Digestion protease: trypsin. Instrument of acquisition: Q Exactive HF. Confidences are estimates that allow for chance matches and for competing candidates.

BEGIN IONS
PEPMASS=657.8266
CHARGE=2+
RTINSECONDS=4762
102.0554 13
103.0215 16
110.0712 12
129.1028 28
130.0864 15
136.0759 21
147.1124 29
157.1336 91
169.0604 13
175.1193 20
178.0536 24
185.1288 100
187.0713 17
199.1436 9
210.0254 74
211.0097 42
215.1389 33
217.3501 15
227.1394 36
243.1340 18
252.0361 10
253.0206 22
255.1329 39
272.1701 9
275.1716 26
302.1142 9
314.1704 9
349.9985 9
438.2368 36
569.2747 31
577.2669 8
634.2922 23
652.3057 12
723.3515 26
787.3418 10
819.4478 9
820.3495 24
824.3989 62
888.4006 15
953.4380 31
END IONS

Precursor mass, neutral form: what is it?
1313.639 Da, found by subtracting 1.00728 from the m/z and multiplying the difference by 2.

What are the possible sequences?
LALETAM(ox)MYGAK (95%)

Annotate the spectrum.
ion	m/z
E immonium	102.0554
y1-H2O	129.1028
y1-NH3	130.0864
Y immonium	136.0759
y1	147.1124
a2	157.1336
b2	185.1288
y3	275.1716
internal-ALE	314.1704
y4	438.2368
y5	569.2747
y7-CH4SO	723.3515
y7	787.3418
y8-CH4SO	824.3989
y8	888.4006
y9-CH4SO	953.4380

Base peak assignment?
m/z 185.1288 is identified as b2, representing the first 2 residues (LA), charge 1+.

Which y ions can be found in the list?
y1, y3, y4, y5, y7 and y8.

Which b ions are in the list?
b2.